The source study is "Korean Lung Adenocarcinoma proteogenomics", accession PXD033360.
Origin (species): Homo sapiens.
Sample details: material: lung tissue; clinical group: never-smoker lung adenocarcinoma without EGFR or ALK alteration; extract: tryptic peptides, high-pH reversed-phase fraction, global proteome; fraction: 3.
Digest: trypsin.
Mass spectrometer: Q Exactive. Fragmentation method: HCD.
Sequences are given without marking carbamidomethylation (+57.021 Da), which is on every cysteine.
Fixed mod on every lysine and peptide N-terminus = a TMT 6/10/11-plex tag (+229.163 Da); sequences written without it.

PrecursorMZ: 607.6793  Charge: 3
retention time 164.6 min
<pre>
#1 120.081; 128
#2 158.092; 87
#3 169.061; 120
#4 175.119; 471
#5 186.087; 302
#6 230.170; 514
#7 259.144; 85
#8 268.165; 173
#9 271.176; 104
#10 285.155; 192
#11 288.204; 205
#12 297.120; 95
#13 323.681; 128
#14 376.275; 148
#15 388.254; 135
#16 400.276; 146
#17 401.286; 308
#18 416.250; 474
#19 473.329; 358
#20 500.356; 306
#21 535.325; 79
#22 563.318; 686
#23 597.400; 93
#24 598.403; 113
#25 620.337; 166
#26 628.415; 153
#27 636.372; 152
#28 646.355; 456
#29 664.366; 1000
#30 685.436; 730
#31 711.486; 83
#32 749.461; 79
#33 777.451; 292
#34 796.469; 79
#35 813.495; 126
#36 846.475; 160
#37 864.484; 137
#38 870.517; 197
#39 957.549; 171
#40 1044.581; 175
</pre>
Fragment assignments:
mz,ion
175.119,y1 +R
288.204,y2 +L
401.286,y3 +L
500.356,y4 +V
628.415,y5 +Q
685.436,y6 +G
813.495,y7 +Q
870.517,y8 +G
957.549,y9 +S
1044.581,y10 +S
416.250,b1 +W
563.318,b2 +F
664.366,b3 +T
777.451,b4 +L
864.484,b5 +S
158.092,y1-NH3
271.176,y2-NH3
796.469,y7-NH3
646.355,b3-H2O
846.475,b5-H2O
388.254,a1
535.325,a2
636.372,a3
749.461,a4
186.087,internal GQ
285.155,internal GQV
120.081,immonium F
230.170,cleaved tag
Sequence: WFTLSSGQGQVLLR (99%)
Molecular formula: C81[13C]4H134N21[15N]O22
Theoretical neutral mass: 1820.0148 Da
Protein's organism: Homo sapiens
Precursor neutral mass: 1820.016 Da
Residues the ladder does not order: none